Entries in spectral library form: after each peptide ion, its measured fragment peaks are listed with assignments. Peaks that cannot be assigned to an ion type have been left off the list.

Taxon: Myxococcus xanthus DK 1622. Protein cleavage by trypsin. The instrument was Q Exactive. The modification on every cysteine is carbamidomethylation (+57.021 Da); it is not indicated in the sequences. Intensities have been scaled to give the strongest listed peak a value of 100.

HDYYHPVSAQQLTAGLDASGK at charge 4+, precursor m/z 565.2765
173.092 -- 53 [y4-NH3(2+)]
253.093 -- 28 [b2]
291.167 -- 44 [y3]
362.205 -- 41 [y4]
456.703 -- 31 [b7(2+)]
477.229 -- 34 [y5]
491.215 -- 26 [b8-H2O(2+)]
500.219 -- 40 [b8(2+)]
526.731 -- 49 [b9-H2O(2+)]
535.737 -- 48 [b9(2+)]
599.768 -- 83 [b10(2+)]
647.336 -- 91 [y7]
663.796 -- 64 [b11(2+)]
716.279 -- 58 [b5]
718.372 -- 76 [y8]
819.418 -- 100 [y9]
ID confidence: 0.99

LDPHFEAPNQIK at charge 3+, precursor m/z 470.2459
101.071 -- 20 [imm Q]
110.072 -- 80 [imm H]
120.081 -- 51 [imm F]
129.102 -- 41 [y1-H2O]
130.086 -- 30 [y1-NH3]
147.113 -- 45 [y1]
201.123 -- 100 [a2]
229.118 -- 60 [b2]
260.197 -- 20 [y2]
300.181 -- 23 [y5(2+)]
340.162 -- 47 [internal PNQ]
350.145 -- 12 [internal DPH]
371.229 -- 10 [y3-NH3]
382.187 -- 18 [internal PHF]
453.245 -- 11 [internal PNQI]
485.214 -- 12 [internal HFEA]
502.300 -- 15 [y4]
511.230 -- 23 [internal PHFE]
542.283 -- 87 [y9(2+)]
590.809 -- 45 [y10(2+)]
599.352 -- 66 [y5]
670.389 -- 36 [y6]
781.427 -- 10 [y7-H2O]
799.430 -- 36 [y7]
946.499 -- 79 [y8]
ID confidence: 0.99

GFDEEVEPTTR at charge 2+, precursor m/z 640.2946
102.056 -- 8 [imm E]
120.081 -- 61 [imm F]
175.119 -- 21 [y1]
177.102 -- 100 [a2]
199.108 -- 2 [internal PT]
205.098 -- 49 [b2]
217.082 -- 16 [internal DE-CO]
235.107 -- 2 [internal FD-CO]
241.083 -- 3 [internal EE-H2O]
245.077 -- 43 [internal DE]
259.092 -- 7 [internal EE]
259.140 -- 3 [y2-NH3]
263.104 -- 11 [internal FD]
276.166 -- 3 [y2]
320.124 -- 36 [b3]
356.110 -- 6 [internal DEE-H2O]
374.120 -- 25 [internal DEE]
421.171 -- 3 [a4]
431.155 -- 7 [b4-H2O]
449.167 -- 3 [b4]
456.257 -- 2 [y4-H2O]
457.242 -- 8 [y4-NH3]
474.267 -- 98 [y4]
560.197 -- 3 [b5-H2O]
578.213 -- 2 [b5]
585.300 -- 7 [y5-H2O]
603.310 -- 61 [y5]
702.378 -- 71 [y6]
813.409 -- 7 [y7-H2O]
831.422 -- 50 [y7]
960.464 -- 21 [y8]
1075.491 -- 33 [y9]
ID confidence: 0.99